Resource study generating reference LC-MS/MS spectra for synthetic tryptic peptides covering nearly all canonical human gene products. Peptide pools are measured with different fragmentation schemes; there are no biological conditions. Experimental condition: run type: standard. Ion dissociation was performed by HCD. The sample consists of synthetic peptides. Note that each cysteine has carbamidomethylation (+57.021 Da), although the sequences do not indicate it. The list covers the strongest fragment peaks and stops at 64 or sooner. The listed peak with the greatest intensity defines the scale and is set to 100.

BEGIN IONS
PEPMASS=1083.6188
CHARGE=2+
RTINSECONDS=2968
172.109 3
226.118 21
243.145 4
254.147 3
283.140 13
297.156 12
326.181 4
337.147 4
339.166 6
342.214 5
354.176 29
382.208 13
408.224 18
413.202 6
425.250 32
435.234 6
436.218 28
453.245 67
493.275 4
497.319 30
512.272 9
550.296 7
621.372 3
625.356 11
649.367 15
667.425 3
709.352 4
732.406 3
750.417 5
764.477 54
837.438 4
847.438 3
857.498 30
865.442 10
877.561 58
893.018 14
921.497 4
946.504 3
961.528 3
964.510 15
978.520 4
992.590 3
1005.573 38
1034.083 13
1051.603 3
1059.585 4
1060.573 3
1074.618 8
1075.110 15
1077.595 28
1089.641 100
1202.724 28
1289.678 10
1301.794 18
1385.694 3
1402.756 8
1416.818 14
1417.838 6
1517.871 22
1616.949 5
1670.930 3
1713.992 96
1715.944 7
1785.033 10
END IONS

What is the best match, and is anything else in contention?
VGPQAPVTDVLPDLPGIPRPK, probability 99%

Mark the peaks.
226.118: int PQ, 254.147: b3, 283.140: int GPQ, 297.156: int PQA, 354.176: int GPQA, 382.208: b4, 413.202: int PVTD, 425.250: a5, 435.234: b5-H2O, 436.218: b5-NH3, 453.245: b5, 493.275: int PQAPV, 497.319: y4, 512.272: int PVTDV, 550.296: b6, 621.372: a7, 625.356: int PVTDVL, 649.367: b7, 667.425: y6, 732.406: b8-H2O, 750.417: b8, 764.477: y7, 847.438: b9-H2O, 857.498: y16 2+, 865.442: b9, 877.561: y8, 893.018: y17 2+, 946.504: b10-H2O, 964.510: b10, 992.590: y9, 1005.573: y19 2+, 1034.083: y20 2+, 1059.585: b11-H2O, 1060.573: b11-NH3, 1074.618: precursor-H2O 2+, 1075.110: precursor-NH3 2+, 1077.595: b11, 1089.641: y10, 1202.724: y11, 1289.678: b13, 1301.794: y12, 1402.756: b14, 1416.818: y13, 1517.871: y14, 1616.949: y15, 1713.992: y16, 1785.033: y17